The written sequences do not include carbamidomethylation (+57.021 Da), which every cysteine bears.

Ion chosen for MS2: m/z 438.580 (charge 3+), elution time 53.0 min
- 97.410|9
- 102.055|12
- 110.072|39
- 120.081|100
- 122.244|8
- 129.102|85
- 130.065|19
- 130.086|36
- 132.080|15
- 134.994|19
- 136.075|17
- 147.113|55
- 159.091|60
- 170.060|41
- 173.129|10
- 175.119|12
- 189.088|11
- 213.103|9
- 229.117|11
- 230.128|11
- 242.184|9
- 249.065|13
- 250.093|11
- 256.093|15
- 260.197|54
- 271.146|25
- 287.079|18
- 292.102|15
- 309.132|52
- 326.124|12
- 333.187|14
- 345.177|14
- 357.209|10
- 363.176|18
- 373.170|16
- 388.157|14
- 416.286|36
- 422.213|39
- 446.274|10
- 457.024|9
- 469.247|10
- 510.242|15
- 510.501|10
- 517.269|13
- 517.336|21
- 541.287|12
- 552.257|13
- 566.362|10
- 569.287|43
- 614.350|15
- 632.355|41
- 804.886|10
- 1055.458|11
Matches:
1) NGHLFIDTGVLK (99%)
Formula: C60H96N16O17
Monoisotopic mass: 1312.7139 Da
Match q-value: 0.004
Peaks accounted for: {"147.113": "y1", "260.197": "y2", "416.286": "y4", "517.336": "y5", "632.355": "y6", "309.132": "b3", "422.213": "b4", "569.287": "b5", "129.102": "y1-18", "130.086": "y1-17", "614.350": "y6-18", "292.102": "b3-17", "552.257": "b5-17", "541.287": "a5", "229.117": "internal ID", "373.170": "internal DTGV", "110.072": "imm(H)", "120.081": "imm(F)"}

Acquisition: The digestion used trypsin. Fragmentation by HCD; spectra measured on Q Exactive.